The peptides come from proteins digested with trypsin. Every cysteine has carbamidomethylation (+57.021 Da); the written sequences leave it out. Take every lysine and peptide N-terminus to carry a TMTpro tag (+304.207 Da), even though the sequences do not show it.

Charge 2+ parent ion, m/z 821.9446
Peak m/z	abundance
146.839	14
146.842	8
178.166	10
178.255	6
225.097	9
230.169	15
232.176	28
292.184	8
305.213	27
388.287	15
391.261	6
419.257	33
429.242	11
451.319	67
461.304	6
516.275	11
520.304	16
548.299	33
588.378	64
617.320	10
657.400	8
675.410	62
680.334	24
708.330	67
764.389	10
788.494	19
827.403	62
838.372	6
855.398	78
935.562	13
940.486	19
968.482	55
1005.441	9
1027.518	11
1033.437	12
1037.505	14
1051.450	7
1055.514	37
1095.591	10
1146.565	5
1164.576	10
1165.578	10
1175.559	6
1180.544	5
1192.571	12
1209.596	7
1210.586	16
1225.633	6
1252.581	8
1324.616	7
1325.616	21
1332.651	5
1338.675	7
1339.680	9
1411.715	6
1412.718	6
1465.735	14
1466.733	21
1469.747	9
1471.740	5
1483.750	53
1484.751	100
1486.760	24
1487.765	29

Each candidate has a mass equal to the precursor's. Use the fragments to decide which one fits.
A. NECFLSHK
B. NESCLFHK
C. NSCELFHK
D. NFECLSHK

(A)
How many b and y ions match? 13 for A, 7 for B, 5 for C and 9 for D.

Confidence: 0.99
Interpreted peaks: 855.398 b(4); 451.319 y(1); 708.330 b(3); 588.378 y(2); 675.410 y(3); 827.403 a(4); 968.482 b(5); 1055.514 b(6); 548.299 b(2); 419.257 b(1); 305.213 cleaved tag; 680.334 a(3); 788.494 y(4); 940.486 a(5); 520.304 a(2); 1037.505 b(6)-H2O; 935.562 y(5); 1192.571 b(7); 1027.518 a(6); 1095.591 y(6); 1165.578 a(7) isotope; 1164.576 a(7); 225.097 int SH; 657.400 y(3)-H2O; 391.261 a(1); 838.372 b(4)-NH3